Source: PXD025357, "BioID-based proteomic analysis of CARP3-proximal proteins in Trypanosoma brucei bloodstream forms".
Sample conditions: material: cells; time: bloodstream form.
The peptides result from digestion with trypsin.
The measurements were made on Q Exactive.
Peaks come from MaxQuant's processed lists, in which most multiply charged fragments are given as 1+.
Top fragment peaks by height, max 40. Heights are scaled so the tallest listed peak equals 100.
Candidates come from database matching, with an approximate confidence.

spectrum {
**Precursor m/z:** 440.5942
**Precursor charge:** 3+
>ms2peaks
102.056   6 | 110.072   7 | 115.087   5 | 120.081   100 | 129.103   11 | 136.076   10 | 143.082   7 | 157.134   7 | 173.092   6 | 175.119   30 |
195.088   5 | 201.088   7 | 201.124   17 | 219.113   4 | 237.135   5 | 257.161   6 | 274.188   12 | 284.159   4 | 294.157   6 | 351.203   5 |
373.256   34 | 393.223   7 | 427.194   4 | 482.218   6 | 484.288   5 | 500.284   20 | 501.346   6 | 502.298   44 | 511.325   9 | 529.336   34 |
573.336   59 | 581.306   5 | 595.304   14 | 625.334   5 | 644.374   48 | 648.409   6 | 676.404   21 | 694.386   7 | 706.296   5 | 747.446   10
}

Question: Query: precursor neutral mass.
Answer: Computed: 1318.761 Da. Method: (m/z − 1.00728) × 3.

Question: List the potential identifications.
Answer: KVTSLFAAEVVR
Certainty: 99%

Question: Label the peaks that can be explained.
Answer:
175.119,y1
274.188,y2
373.256,y3
502.298,y4
573.336,y5
644.374,y6
529.336,b5
676.404,b6
747.446,b7
257.161,y2-NH3
484.288,y4-H2O
511.325,b5-H2O
648.409,a6
115.087,int. AA-CO
143.082,int. AA
173.092,int. AE-CO
201.088,int. AE
201.124,int. VT
219.113,int. FA
102.056,imm. E
120.081,imm. F

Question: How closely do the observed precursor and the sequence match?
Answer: We calculate m/z 440.5942, so the error is -0.1 ppm.

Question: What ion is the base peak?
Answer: m/z 120.081 is due to imm. F, that is, the immonium ion of phenylalanine.

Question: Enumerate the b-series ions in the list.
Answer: b5, b6 and b7.